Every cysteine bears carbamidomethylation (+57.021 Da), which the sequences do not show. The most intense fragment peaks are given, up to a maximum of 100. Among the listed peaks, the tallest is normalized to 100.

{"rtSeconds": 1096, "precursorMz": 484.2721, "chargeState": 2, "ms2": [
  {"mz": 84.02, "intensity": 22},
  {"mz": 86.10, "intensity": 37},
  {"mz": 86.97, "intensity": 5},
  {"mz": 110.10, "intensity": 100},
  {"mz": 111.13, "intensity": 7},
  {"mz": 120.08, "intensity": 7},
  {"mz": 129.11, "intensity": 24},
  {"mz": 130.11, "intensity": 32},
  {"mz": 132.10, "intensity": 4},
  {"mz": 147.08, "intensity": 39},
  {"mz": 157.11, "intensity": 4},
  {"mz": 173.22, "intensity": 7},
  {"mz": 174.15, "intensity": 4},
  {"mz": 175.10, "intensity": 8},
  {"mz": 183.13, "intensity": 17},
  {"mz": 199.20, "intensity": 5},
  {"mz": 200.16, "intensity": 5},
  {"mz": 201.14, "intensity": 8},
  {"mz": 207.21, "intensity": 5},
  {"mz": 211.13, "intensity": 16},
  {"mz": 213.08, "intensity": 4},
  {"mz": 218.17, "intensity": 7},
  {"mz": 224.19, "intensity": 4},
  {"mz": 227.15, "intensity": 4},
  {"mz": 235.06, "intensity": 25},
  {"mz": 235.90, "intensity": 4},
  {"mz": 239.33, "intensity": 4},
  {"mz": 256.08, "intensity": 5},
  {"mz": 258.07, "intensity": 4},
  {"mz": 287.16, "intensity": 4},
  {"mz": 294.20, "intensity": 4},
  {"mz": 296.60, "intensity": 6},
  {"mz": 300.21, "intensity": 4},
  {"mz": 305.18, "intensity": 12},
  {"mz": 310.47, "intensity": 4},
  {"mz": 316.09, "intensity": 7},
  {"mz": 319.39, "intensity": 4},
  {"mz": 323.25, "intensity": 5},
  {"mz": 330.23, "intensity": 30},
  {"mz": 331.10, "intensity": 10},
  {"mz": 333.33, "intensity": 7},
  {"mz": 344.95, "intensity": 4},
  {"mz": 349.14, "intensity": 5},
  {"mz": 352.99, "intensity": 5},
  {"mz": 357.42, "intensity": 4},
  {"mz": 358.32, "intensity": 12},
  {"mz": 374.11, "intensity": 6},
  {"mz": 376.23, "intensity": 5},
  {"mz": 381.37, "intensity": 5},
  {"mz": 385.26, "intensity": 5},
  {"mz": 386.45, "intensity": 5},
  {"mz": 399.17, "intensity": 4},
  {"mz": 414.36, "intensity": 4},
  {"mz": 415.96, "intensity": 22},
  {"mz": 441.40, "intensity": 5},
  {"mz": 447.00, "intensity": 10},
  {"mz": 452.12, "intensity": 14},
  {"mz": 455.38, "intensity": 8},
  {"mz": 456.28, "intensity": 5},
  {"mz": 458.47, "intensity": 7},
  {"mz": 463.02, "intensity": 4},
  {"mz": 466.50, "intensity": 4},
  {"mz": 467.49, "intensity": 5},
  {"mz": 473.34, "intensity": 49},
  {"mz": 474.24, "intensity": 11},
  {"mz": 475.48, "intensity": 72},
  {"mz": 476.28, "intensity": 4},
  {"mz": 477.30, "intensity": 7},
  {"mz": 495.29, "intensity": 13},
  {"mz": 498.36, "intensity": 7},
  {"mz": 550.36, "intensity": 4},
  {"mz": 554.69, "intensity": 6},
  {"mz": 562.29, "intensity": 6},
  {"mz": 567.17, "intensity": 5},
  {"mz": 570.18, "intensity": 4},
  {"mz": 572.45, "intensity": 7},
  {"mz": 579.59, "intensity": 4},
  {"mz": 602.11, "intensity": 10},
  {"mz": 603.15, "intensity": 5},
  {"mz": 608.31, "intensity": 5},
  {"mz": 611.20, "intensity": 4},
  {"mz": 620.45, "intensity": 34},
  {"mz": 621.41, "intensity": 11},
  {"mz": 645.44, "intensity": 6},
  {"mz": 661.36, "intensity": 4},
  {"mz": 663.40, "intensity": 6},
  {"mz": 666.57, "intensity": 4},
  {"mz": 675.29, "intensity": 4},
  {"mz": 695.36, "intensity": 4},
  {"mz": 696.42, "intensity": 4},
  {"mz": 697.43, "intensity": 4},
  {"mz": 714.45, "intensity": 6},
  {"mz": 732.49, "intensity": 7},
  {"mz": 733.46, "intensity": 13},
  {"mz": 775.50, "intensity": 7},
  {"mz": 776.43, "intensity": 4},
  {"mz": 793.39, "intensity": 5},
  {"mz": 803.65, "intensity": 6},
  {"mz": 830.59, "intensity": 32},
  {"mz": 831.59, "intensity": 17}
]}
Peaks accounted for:
| m/z | ion |
|---|---|
| 147.08 | y1 +K |
| 218.17 | y2 +A |
| 305.18 | y3 +S |
| 376.23 | y4 +A |
| 473.34 | y5 +P |
| 620.45 | y6 +F |
| 733.46 | y7 +L |
| 830.59 | y8 +P |
| 415.96 | y8^2 |
| 235.06 | b2 +HP |
| 495.29 | b4 +LF |
| 663.40 | b6 +PA |
| 129.11 | y1-H2O |
| 130.11 | y1-NH3 |
| 201.14 | y2-NH3 |
| 455.38 | y5-H2O |
| 330.23 | b3-H2O |
| 477.30 | b4-H2O |
| 645.44 | b6-H2O |
| 732.49 | b7-H2O |
| 207.21 | a2 |
| 358.32 | y4-H2O or y7-H2O^2 |
| 475.48 | precursor-H2O^2 |
| 86.10 | imm L/I |
| 120.08 | imm F |
| 474.24 | y5+i |
| 621.41 | y6+i |
| 831.59 | y8+i |
Proposed peptide: HPLFPASAK [99%]
Modified residues: none
Theoretical neutral mass: 966.5287 Da
Matched intensity: 52%
Bonds covered: 8 of 8
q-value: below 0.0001
Source protein: Peptide-methionine (R)-S-oxide reductase (TGME49_314000, S8G2R7)
Protein positions: 141-149
Organism: Toxoplasma gondii
Stretches of unproven order: none

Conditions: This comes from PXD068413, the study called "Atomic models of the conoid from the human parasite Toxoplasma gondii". Taxon: Toxoplasma gondii. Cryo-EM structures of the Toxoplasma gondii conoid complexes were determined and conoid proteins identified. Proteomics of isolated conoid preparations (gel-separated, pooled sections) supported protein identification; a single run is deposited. The protein sample was treated with trypsin for digestion. For these measurements the instrument was Orbitrap Eclipse. Fragment masses are of low resolution, good to about 0.5 m/z.